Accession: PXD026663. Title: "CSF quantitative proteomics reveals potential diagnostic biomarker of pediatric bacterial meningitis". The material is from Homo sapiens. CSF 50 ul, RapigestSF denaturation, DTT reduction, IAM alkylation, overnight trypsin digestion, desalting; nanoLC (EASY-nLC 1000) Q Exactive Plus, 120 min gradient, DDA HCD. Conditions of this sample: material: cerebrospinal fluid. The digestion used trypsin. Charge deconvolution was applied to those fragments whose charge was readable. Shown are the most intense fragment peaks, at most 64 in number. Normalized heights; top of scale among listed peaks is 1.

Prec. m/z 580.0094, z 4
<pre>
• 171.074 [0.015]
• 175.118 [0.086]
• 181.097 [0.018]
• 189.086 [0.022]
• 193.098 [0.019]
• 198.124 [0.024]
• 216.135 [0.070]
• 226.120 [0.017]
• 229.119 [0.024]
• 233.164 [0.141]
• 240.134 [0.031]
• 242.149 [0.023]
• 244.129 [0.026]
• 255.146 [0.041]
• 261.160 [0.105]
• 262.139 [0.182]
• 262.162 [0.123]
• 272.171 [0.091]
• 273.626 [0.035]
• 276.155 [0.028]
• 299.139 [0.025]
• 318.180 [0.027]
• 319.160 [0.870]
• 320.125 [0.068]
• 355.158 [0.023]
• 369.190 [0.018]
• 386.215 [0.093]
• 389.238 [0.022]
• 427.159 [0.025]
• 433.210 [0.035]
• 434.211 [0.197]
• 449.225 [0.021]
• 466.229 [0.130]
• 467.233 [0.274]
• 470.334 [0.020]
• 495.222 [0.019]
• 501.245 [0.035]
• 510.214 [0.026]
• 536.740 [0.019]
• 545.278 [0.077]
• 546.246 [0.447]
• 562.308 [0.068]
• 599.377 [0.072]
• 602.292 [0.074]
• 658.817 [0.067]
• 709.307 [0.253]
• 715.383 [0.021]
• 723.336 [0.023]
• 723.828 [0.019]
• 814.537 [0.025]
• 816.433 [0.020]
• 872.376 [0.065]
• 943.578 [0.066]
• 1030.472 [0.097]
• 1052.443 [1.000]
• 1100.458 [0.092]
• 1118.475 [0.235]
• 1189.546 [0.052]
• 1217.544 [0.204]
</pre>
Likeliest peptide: (+57.02)-TKEEYGHSEVVEYYC(+57.02)NPR 0.35; or TKEEYGH(+57.02)SEVVEYYC(+57.02)NPR 0.15; or TK(+57.02)EEYGHSEVVEYYC(+57.02)NPR 0.10
Same sequence; the site is what is uncertain.
Fragment assignments (first sequence):
- y1 +R, 175.12
- y2 +P, 272.17
- y3 +N, 386.22
- y4 +C(+57.02), 546.25
- y4++, 273.63
- y5 +Y, 709.31
- y5++, 355.16
- y6 +Y, 872.38
- b8++, 495.22
- b9 +E, 1118.48
- b10 +V, 1217.54
- b11++ +V, 658.82
- b12++ +E, 723.34
- y2-NH3, 255.15
- y3-NH3, 369.19
- b9-H2O, 1100.46
- a10, 1189.55